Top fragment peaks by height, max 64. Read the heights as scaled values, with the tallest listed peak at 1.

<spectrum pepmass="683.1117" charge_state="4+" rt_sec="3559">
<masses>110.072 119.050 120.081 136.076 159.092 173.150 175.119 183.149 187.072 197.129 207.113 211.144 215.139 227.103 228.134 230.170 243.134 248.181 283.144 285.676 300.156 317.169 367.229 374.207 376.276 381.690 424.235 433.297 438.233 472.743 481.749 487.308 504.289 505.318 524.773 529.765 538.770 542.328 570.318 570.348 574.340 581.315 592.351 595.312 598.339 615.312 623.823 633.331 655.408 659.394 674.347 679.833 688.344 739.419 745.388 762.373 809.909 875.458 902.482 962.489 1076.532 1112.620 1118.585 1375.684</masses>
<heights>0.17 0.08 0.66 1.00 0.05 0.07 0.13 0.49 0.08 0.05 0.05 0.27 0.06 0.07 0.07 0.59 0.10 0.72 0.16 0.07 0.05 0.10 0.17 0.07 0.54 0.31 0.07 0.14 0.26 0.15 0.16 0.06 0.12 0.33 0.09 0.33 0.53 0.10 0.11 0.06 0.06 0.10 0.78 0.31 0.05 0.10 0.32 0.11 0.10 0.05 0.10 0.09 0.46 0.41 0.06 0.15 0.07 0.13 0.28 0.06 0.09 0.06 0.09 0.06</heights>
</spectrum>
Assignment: (+229.16)-GGSVGRGGGPAYEAILAQPGRTTDGR (60%)
Peak annotations:
136.08	imm(Y)
230.17	whole tag
688.34	y_6-NH3
529.77	y_10^2
381.69	y_7^2
762.37	y_7
175.12	y_1

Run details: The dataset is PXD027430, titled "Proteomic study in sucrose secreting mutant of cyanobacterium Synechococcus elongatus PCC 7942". The origin of the sample is Synechococcus elongatus PCC 7942 = FACHB-805. Recorded for this sample: strain: PCC 7942. The peptides come from proteins digested with trypsin. Spectra were acquired on Q Exactive HF.